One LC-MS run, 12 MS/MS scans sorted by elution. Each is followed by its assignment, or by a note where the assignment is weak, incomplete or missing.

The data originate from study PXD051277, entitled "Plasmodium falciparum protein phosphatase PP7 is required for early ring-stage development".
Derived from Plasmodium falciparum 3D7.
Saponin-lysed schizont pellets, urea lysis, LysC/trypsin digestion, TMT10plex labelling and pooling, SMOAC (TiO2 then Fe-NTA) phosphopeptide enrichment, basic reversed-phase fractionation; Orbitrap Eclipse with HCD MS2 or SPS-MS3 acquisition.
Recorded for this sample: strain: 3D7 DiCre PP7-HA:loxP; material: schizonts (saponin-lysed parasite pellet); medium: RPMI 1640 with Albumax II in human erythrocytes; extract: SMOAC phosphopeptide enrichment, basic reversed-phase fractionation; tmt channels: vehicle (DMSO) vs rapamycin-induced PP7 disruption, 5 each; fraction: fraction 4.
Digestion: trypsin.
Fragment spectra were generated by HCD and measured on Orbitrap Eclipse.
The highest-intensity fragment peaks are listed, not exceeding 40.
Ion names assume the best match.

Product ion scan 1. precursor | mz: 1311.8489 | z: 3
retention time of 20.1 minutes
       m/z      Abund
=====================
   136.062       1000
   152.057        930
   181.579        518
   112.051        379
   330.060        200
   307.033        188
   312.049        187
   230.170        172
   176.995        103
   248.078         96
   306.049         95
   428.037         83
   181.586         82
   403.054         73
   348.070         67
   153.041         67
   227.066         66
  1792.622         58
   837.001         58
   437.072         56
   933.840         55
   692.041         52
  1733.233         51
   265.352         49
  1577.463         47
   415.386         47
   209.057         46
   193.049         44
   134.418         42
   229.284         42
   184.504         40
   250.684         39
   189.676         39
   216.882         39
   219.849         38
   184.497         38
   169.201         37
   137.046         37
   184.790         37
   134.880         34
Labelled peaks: no ion series assigned
Peptide call: not identified
Neutral mass: 3932.525 Da

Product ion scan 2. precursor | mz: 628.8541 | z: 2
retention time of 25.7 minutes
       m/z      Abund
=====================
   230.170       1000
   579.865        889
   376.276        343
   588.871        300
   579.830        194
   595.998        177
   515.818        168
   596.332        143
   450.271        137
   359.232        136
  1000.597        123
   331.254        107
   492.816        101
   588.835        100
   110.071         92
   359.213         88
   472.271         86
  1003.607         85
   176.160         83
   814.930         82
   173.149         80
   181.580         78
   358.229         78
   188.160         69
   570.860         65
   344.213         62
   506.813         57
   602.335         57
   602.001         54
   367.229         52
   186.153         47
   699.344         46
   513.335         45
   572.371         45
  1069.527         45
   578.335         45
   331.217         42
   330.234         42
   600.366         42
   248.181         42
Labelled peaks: 376.276 y(1) +K(+229.16) | 513.335 y(2) +H | 600.366 y(3) +S | 344.213 b(1) +(+229.16)-N | 110.071 imm(H) | 230.170 whole tag
Peptide call: (+229.16)-NTDPSHK(+229.16), less likely, 25% or (+229.16)-EGVDHNK(+229.16), less likely, 20%
More than one sequence is compatible with the scan.
Neutral mass: 1255.694 Da

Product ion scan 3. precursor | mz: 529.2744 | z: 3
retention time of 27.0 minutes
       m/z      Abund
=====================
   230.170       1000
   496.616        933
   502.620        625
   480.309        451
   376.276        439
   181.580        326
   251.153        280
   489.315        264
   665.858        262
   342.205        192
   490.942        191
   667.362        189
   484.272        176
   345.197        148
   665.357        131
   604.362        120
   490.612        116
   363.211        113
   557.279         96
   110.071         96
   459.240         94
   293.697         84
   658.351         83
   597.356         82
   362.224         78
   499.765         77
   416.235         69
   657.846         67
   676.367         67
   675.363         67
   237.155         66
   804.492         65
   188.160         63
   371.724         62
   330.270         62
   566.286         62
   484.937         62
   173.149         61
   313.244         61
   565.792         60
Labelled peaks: 376.276 y(1) +K(+229.16) | 604.362 y(3) +NN | 345.197 b(1) +(+229.16)-D | 251.153 b(2)^2+ +R | 484.272 b(2)-NH3 | 597.356 b(3)-NH3 | 342.205 b(4)-H3PO4^2+ | 499.765 b(7)-H3PO4^2+ | 496.616 parent-H3PO4^3+ | 230.170 whole tag
Peptide call: (+229.16)-DRLS(+79.97)SNNNK(+229.16), more likely than not, 70%
Neutral mass: 1584.801 Da

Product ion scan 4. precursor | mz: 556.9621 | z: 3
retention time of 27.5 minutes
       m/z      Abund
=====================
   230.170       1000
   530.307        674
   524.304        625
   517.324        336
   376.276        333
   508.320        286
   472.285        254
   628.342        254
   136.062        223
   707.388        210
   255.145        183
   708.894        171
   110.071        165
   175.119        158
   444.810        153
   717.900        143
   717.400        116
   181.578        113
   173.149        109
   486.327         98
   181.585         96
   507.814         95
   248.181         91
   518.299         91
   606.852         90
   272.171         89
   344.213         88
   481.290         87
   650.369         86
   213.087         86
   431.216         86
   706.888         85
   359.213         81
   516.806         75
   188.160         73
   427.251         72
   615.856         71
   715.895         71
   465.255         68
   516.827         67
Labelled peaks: 175.119 y(1) +R | 272.171 y(2) +P | 628.342 y(6) | 359.213 b(1) +(+229.16)-E | 255.145 y(2)-NH3 | 472.285 b(5)-H3PO4^2+ | 606.852 b(8)-H3PO4^2+ | 650.369 b(9)-H3PO4^2+ | 524.304 parent-H3PO4^3+ | 230.170 whole tag
Peptide call: (+229.16)-EGTK(+229.16)S(+79.97)PTASPR, more likely than not, 70% or (+229.16)-EGT(+79.97)K(+229.16)SPTASPR, less likely, 5%
The fragments leave the site open.
Neutral mass: 1667.864 Da

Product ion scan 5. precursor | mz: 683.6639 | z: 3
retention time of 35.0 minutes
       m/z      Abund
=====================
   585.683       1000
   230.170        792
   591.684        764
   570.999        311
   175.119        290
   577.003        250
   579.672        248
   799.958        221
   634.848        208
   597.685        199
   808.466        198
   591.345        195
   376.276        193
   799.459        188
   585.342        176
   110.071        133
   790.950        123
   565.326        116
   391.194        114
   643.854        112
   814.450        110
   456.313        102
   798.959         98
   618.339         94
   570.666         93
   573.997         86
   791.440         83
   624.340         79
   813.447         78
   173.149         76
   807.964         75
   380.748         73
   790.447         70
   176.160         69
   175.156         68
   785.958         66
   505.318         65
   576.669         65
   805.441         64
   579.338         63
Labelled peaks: no ion series assigned
Peptide call: no confident match
Neutral mass: 2047.970 Da

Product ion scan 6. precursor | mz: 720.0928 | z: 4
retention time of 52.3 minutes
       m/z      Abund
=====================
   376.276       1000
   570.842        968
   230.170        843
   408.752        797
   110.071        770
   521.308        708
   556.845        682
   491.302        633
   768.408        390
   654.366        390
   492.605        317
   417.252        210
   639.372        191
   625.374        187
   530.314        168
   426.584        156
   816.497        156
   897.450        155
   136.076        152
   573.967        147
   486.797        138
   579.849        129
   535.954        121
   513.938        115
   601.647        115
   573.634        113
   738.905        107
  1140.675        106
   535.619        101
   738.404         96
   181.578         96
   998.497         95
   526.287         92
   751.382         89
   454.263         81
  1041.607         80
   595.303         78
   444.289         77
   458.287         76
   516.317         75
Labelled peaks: no ion series assigned
Peptide call: no peptide assigned
Neutral mass: 2876.342 Da

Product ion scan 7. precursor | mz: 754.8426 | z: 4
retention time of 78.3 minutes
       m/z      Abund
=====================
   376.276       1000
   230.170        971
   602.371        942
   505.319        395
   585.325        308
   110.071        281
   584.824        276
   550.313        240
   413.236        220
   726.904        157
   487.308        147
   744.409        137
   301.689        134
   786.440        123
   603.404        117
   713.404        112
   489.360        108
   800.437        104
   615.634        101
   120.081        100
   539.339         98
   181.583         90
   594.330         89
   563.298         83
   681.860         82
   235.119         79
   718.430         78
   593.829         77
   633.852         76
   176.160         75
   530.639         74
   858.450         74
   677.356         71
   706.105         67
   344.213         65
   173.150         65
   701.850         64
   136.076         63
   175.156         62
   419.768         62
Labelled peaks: no ion series assigned
Peptide call: unidentified
Neutral mass: 3015.341 Da

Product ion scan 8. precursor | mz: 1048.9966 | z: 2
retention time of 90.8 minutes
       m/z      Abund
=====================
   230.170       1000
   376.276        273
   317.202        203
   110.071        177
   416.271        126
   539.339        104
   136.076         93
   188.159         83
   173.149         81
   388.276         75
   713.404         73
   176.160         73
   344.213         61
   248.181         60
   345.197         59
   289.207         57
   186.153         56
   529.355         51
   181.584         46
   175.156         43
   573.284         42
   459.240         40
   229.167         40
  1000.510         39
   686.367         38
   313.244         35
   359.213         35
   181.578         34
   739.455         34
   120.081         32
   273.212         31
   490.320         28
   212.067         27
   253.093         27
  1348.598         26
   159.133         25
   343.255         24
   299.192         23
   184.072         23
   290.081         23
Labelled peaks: 376.276 y(1) +K(+229.16) | 539.339 y(2) +Y | 739.455 y(4) +SI | 317.202 b(1) +(+229.16)-S | 416.271 b(2) +V | 529.355 b(3) +I | 713.404 b(5)-H3PO4 | 289.207 a(1) | 388.276 a(2) | 136.076 imm(Y) | 230.170 whole tag
Peptide call: (+229.16)-SVIS(+79.97)DEC(+57.02)EESIYK(+229.16), highly likely, 95%
Modifications: a TMT 6/10/11-plex tag on the N-terminus, phosphorylation on S4, carbamidomethylation on C7 and a TMT 6/10/11-plex tag on K13
Calculated monoisotopic mass: 2095.9790 Da
Error: -0.2 ppm
Explained intensity: 61%
Bonds covered: 6 of 12
Neutral mass: 2095.979 Da
Stretches of unproven order: S4-E9, S10-I11

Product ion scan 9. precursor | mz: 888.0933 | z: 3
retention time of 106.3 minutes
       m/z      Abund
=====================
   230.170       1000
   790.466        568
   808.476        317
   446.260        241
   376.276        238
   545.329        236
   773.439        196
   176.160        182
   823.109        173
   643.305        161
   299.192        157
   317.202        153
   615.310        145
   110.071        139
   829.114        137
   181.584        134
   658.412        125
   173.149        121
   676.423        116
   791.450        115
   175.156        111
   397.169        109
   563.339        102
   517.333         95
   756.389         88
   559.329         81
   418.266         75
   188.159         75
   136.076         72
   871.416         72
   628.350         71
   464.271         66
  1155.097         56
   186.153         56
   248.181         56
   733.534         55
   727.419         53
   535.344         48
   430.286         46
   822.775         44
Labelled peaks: no ion series assigned
Peptide call: no reliable match
Neutral mass: 2661.258 Da

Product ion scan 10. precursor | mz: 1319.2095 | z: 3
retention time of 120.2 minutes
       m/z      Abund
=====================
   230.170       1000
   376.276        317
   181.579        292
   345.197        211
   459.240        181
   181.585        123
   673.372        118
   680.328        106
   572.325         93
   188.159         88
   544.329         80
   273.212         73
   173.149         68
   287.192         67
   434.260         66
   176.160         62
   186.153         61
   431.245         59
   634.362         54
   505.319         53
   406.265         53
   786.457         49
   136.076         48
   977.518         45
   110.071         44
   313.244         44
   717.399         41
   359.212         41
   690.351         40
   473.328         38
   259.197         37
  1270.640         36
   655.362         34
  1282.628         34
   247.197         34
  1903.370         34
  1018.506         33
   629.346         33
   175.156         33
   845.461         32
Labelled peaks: no ion series assigned
Peptide call: no peptide assigned
Neutral mass: 3954.607 Da

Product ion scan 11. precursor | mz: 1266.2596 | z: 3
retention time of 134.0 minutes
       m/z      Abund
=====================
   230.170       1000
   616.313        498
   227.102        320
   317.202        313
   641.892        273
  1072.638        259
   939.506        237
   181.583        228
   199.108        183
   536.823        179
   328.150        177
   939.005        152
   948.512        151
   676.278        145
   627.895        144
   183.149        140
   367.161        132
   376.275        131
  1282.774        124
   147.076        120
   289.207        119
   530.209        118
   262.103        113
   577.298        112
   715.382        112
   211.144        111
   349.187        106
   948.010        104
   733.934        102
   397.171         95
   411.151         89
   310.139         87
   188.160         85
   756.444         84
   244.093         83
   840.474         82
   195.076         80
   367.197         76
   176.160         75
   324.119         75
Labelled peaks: no ion series assigned
Peptide call: no reliable match
Neutral mass: 3795.757 Da

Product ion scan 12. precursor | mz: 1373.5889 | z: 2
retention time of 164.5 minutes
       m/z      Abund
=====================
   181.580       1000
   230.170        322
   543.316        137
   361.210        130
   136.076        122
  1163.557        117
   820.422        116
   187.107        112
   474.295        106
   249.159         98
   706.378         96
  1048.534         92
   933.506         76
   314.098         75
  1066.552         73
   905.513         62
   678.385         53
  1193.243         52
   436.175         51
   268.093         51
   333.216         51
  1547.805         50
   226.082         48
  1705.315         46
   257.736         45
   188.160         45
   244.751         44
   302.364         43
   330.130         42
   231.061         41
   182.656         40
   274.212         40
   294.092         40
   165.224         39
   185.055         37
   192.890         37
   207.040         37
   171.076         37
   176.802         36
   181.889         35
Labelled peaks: no ion series assigned
Peptide call: none found
Neutral mass: 2745.163 Da